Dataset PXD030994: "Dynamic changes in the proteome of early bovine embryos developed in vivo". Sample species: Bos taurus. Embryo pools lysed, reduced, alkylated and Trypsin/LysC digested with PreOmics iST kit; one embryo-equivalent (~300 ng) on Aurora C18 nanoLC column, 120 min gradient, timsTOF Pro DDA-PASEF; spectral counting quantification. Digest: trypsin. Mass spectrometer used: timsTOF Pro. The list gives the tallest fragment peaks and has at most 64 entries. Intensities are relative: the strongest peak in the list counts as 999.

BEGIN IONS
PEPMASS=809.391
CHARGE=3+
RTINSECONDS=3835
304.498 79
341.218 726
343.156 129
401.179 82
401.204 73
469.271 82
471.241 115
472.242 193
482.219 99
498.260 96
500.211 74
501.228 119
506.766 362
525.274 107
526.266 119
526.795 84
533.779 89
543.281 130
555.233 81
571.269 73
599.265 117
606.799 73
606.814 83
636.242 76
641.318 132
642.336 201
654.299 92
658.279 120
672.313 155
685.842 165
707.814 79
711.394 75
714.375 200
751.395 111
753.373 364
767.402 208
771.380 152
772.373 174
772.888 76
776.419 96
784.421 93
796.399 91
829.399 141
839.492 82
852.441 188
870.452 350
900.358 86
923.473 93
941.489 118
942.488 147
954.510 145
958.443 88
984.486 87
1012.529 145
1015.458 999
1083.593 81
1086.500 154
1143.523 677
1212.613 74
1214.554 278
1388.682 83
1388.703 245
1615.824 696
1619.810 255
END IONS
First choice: EVAEAATVVAAAEAGAGEDASSQPPK (almost certain, 99%)
Modifications: none
Elemental formula: C101H164N28O41
Matched intensity: 49%
Bonds covered: 15 of 25
Source protein: Synaptic vesicle membrane protein VAT-1 homolog (VAT1, F1MUP9)
Protein's organism: Bos taurus
Matched peaks: 341.218: y3+, 469.271: y4+, 714.375: y7+, 829.399: y8+, 958.443: y9+, 1015.458: y10+, 1086.500: y11+, 1143.523: y12+, 1214.554: y13+, 707.814: y15++, 571.269: b6+, 672.313: b7+, 771.380: b8+, 870.452: b9+, 941.489: b10+, 1012.529: b11+, 1212.613: b13+, 599.265: y13-NH3++, 482.219: b5-H2O+, 654.299: b7-H2O+, 753.373: b8-H2O+, 852.441: b9-H2O+, 923.473: b10-H2O+